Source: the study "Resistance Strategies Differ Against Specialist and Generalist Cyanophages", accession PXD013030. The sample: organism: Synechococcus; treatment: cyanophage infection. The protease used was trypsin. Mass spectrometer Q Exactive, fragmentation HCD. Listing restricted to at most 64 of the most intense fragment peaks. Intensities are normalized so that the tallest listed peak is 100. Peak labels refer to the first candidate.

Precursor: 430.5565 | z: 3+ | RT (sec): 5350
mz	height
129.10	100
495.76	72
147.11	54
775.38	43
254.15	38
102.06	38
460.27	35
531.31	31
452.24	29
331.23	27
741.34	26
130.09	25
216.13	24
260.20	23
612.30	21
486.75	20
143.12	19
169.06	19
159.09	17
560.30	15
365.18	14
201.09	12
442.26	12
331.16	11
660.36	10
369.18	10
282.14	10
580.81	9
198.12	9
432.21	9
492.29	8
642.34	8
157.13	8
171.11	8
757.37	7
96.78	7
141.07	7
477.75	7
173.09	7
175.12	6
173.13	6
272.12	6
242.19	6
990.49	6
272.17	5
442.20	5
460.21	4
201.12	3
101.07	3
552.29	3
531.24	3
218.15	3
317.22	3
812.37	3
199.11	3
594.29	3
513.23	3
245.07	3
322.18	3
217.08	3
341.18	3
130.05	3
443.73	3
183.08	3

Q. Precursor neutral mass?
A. 1288.648 Da, found by subtracting 1.00728 from the m/z and multiplying the difference by 3.

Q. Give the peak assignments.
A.
102.06  a1
129.10  y1-H2O
130.09  y1-NH3
143.12  internal GI-CO
147.11  y1
169.06  b2-H2O
171.11  internal GI
173.09  internal EA-CO
173.13  internal IS-CO
183.08  internal EA-H2O
198.12  internal SK-H2O
201.09  internal EA
201.12  internal IS
216.13  internal SK
217.08  internal DE-CO
242.19  y2-H2O
245.07  internal DE
260.20  y2
272.12  internal AEA
282.14  b3-H2O
331.16  internal SKD
331.23  y3
369.18  b4-H2O
442.26  y4-H2O
443.73  y8-NH3^2
452.24  y8^2
460.27  y4
486.75  y9-H2O^2
495.76  y9^2
531.31  y5
552.29  y10^2
580.81  y11^2
612.30  b6-H2O
642.34  y6-H2O
741.34  b7-H2O
757.37  y7-H2O
775.38  y7
812.37  b8-H2O

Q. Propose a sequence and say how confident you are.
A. EGISKDEAEALK (confidence 99%)